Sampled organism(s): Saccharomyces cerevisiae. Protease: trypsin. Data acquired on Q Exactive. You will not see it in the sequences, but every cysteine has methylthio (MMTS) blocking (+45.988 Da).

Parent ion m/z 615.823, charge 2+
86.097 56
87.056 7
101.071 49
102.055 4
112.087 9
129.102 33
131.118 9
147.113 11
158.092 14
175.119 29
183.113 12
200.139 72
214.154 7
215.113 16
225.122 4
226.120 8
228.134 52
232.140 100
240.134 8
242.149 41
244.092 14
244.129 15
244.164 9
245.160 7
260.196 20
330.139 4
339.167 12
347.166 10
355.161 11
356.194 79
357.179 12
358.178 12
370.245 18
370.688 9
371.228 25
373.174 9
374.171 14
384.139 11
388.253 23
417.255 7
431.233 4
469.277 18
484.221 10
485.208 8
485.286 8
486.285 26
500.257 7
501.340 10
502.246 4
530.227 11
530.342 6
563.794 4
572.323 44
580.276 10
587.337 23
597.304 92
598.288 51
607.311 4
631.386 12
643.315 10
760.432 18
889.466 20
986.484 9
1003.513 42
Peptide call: NLNEETLNKR
Confidence: 99%
Modified residues: none; Formula: C50H87N17O19; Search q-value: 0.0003; Protein: Exocyst complex component SEC10 (SEC10, Q06245); Residues: 86-95; Taxon: Saccharomyces cerevisiae; Observed mass: 1229.631 Da; Residues whose order the peaks leave open: N1-L2, N8-K9
Fragment annotation: 86.097 [immonium L/I] | 87.056 [a1] | 102.055 [immonium E] | 112.087 [immonium R-NH3] | 158.092 [y1-NH3] | 175.119 [y1] | 200.139 [a2] | 228.134 [b2] | 417.255 [y3] | 530.342 [y4] | 607.311 [precursor-NH3^2] | 631.386 [y5] | 760.432 [y6] | 889.466 [y7] | 986.484 [y8-NH3] | 1003.513 [y8]